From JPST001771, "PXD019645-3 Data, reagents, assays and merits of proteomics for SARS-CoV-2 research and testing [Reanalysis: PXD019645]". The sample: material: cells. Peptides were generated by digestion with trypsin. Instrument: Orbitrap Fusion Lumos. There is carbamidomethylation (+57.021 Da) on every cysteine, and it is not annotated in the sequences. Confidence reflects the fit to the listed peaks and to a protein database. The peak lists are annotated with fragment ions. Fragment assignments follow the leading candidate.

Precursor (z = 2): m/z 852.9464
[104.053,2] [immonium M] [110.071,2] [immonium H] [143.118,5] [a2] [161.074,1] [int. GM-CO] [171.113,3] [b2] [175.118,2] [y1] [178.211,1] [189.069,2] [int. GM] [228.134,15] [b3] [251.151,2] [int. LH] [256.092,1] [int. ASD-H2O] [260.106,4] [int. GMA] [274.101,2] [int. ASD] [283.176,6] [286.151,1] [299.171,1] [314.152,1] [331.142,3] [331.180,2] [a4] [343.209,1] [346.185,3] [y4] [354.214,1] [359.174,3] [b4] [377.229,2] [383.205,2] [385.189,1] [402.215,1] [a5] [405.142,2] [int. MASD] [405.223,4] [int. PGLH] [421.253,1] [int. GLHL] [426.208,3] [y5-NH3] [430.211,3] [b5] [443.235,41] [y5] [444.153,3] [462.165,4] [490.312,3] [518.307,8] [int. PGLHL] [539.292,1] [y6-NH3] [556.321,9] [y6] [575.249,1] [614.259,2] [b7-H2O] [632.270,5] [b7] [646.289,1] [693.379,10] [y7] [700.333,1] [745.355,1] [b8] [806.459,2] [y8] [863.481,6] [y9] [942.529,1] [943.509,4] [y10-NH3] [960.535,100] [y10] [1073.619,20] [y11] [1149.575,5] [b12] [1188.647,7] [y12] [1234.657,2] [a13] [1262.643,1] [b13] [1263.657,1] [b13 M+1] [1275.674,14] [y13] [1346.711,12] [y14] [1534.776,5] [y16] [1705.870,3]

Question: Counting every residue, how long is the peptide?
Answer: 18 residues long.

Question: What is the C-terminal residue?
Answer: Arginine (R).

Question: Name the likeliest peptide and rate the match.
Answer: AVGMASDIPGLHLPGGGR
Probability: 99%

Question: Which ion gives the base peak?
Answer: It is y10 at m/z 960.535: the last 10 residues (PGLHLPGGGR), charge 1+.

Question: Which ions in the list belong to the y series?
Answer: y1, y4, y5, y6, y7, y8, y9, y10, y11, y12, y13, y14 and y16.

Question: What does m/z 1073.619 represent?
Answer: The signal at m/z 1073.619 is annotated y11: the last 11 residues (IPGLHLPGGGR), charge 1+.

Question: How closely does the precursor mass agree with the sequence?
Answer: Calculated m/z 852.9461 implies an error of +0.3 ppm.